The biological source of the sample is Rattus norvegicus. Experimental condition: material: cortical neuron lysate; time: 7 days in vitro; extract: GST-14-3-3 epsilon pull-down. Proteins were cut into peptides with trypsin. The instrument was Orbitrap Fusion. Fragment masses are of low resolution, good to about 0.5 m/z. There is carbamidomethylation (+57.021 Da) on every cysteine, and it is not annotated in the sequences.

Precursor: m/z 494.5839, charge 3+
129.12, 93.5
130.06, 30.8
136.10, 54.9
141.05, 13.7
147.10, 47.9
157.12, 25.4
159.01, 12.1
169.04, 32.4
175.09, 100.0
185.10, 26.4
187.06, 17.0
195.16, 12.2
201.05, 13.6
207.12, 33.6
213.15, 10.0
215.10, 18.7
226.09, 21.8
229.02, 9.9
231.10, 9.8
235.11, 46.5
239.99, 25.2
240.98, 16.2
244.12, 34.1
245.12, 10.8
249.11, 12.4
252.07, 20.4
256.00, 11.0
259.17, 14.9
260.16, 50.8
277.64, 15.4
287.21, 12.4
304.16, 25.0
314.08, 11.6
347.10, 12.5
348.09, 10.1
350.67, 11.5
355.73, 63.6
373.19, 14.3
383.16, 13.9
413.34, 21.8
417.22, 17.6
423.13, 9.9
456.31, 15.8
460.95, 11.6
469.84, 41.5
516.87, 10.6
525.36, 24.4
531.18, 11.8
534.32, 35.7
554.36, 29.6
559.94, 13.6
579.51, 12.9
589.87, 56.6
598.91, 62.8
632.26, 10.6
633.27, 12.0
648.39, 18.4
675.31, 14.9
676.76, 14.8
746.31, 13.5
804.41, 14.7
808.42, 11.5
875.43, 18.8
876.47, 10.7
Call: EGVEEIDRHIER
Confidence: 0.99
Next best: none in contention
Formula: C61H100N20O23
Theoretical neutral mass: 1480.7270 Da
Precursor error: +1.9 ppm
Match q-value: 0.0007
Source protein: Pre-mRNA-splicing factor 38B (Prpf38b, Q6AXY7)
Organism: Rattus norvegicus
Precursor neutral mass: 1480.730 Da
Residues whose order the peaks leave open: D7-R8
Peak labels:
129.12, 93.5 [unknown]
130.06, 30.8 [unknown]
136.10, 54.9 [unknown]
141.05, 13.7 [unknown]
147.10, 47.9 [unknown]
157.12, 25.4 [y1-H2O]
159.01, 12.1 [a2]
169.04, 32.4 [b2-H2O]
175.09, 100.0 [y1]
185.10, 26.4 [unknown]
187.06, 17.0 [b2]
195.16, 12.2 [unknown]
201.05, 13.6 [unknown]
207.12, 33.6 [unknown]
213.15, 10.0 [unknown]
215.10, 18.7 [unknown]
226.09, 21.8 [unknown]
229.02, 9.9 [unknown]
231.10, 9.8 [unknown]
235.11, 46.5 [unknown]
239.99, 25.2 [unknown]
240.98, 16.2 [unknown]
244.12, 34.1 [unknown]
245.12, 10.8 [unknown]
249.11, 12.4 [unknown]
252.07, 20.4 [unknown]
256.00, 11.0 [unknown]
259.17, 14.9 [unknown]
260.16, 50.8 [unknown]
277.64, 15.4 [unknown]
287.21, 12.4 [unknown]
304.16, 25.0 [y2]
314.08, 11.6 [unknown]
347.10, 12.5 [unknown]
348.09, 10.1 [unknown]
350.67, 11.5 [unknown]
355.73, 63.6 [unknown]
373.19, 14.3 [unknown]
383.16, 13.9 [unknown]
413.34, 21.8 [y6^2]
417.22, 17.6 [y3]
423.13, 9.9 [unknown]
456.31, 15.8 [unknown]
460.95, 11.6 [unknown]
469.84, 41.5 [y7^2]
516.87, 10.6 [unknown]
525.36, 24.4 [unknown]
531.18, 11.8 [unknown]
534.32, 35.7 [y8^2]
554.36, 29.6 [y4]
559.94, 13.6 [unknown]
579.51, 12.9 [unknown]
589.87, 56.6 [b10^2]
598.91, 62.8 [y9^2]
632.26, 10.6 [unknown]
633.27, 12.0 [unknown]
648.39, 18.4 [y10^2]
675.31, 14.9 [unknown]
676.76, 14.8 [y11^2]
746.31, 13.5 [unknown]
804.41, 14.7 [unknown]
808.42, 11.5 [unknown]
875.43, 18.8 [unknown]
876.47, 10.7 [unknown]